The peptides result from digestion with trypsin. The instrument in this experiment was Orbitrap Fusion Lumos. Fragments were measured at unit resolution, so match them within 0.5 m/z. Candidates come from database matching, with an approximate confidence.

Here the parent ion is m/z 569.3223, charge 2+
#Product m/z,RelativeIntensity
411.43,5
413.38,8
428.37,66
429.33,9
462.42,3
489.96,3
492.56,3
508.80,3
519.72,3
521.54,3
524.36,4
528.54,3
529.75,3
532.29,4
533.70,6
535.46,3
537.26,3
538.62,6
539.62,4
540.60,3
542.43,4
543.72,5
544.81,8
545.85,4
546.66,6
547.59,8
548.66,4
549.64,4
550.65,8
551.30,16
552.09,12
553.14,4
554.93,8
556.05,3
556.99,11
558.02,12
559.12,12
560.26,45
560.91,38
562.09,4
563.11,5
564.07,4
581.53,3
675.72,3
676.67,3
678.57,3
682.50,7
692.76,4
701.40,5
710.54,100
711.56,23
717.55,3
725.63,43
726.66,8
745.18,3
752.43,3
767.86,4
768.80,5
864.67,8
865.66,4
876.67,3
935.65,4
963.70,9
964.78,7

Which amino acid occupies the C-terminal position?
Arginine, symbol R.

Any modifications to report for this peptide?
Yes, as follows: acetylation on the N-terminus.

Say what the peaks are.
428.37: y4
725.63: y7 +PAE
413.38: b3 +[Acetyl]-TIR
581.53: b5 +PA
710.54: b6 +E
963.70: b9 +PGV
560.26: parent-H2O^2+
429.33: y4 isotope
711.56: b6 isotope
726.66: y7 isotope

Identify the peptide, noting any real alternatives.
* [Acetyl]-TIRPAEPGVR	firm